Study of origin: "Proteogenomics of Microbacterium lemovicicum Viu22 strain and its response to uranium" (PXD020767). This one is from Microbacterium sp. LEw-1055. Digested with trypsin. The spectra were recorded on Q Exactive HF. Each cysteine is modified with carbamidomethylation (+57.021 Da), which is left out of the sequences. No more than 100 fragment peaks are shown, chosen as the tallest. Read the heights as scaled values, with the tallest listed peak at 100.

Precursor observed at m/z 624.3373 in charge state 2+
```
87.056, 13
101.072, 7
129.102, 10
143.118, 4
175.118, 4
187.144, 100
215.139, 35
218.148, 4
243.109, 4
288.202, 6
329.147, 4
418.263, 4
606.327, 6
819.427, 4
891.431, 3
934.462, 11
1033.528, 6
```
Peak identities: N immonium = 87.056; y1-H2O = 129.102; a2 = 187.144; b2 = 215.139; y2 = 218.148; y4 = 418.263; y6 = 606.327; y8 = 819.427; y9 = 934.462; y10 = 1033.528
Likeliest peptide: TLVDNVGMSLAK (firm)
Mods: none
Theoretical neutral mass: 1246.6591 Da
Precursor error: +0.7 ppm
Matched intensity: 86%
Bonds covered: 6 of 11
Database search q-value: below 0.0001
Residues whose order the peaks leave open: T1-L2, N5-V6, G7-M8, S9-L10, A11-K12